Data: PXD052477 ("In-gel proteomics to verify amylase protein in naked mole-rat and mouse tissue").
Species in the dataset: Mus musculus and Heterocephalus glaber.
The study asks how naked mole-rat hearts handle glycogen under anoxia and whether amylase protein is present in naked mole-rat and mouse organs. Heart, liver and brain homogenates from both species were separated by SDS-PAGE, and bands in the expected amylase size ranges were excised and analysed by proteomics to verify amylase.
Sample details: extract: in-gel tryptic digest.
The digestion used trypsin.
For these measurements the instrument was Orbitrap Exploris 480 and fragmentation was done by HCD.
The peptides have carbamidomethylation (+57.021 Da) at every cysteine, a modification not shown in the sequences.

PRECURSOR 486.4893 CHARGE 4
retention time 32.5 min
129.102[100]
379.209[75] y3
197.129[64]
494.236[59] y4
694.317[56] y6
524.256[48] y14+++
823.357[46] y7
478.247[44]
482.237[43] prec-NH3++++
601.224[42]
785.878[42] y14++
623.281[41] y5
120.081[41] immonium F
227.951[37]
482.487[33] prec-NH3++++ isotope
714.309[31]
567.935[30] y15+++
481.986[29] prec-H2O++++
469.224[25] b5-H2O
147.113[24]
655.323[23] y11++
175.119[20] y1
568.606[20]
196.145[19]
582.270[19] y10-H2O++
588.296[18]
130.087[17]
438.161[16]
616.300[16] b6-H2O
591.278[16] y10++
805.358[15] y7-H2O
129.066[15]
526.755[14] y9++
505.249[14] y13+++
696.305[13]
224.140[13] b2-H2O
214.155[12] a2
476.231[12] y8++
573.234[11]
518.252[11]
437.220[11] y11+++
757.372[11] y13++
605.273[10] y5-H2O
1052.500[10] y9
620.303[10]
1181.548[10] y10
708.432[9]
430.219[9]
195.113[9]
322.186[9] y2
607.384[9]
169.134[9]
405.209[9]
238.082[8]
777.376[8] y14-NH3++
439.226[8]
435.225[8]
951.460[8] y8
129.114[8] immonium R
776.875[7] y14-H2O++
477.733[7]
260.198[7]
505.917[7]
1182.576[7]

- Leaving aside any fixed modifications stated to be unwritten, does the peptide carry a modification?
  Modifications to report: none.

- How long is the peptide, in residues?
  17 amino acid residues.

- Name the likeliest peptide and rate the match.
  {"QIMGGFKETKEAEDGFR": "very strong, 99%"}

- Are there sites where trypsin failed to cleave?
  n = 2; after K7 and K10.

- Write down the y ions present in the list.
  y1, y2, y3, y4, y5, y6, y7, y8, y9, y10, y11, y13, y14 and y15.